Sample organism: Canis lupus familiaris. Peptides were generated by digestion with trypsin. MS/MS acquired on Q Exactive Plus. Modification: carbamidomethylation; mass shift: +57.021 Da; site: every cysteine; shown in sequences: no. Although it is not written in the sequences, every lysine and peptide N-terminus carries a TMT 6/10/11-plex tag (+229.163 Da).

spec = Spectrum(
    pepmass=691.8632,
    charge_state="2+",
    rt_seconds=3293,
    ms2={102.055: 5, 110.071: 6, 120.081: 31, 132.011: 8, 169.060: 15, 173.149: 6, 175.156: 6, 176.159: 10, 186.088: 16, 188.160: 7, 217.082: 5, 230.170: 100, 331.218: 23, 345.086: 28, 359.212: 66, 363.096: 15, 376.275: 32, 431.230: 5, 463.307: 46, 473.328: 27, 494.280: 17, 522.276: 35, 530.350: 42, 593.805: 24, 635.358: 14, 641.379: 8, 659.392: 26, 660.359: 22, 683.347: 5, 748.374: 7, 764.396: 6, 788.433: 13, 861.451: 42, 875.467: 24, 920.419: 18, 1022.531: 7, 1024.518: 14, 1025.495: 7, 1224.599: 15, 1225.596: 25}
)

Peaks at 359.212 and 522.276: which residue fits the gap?
Gap: 163.064 | Match: tyrosine (Y) | Residue mass: 163.063

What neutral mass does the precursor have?
1381.712 Da, i.e. (m/z − 1.00728) × 2.

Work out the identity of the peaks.
y1 (376.28); y2 (463.31); y4 (635.36); y5 (764.40); y6 (861.45); y6^2+ (431.23); y7 (1024.52); b1 (359.21); b2 (522.28); b4 (748.37); b6 (920.42); a1 (331.22); a2 (494.28); p-17^2+ (683.35); E immonium (102.06); intact tag (230.17)

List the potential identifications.
EYPEGDSK [99%]

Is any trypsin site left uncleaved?
No, none.

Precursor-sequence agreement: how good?
Computed m/z 691.8638, giving -0.9 ppm error.

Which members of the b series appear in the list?
b1, b2, b4 and b6.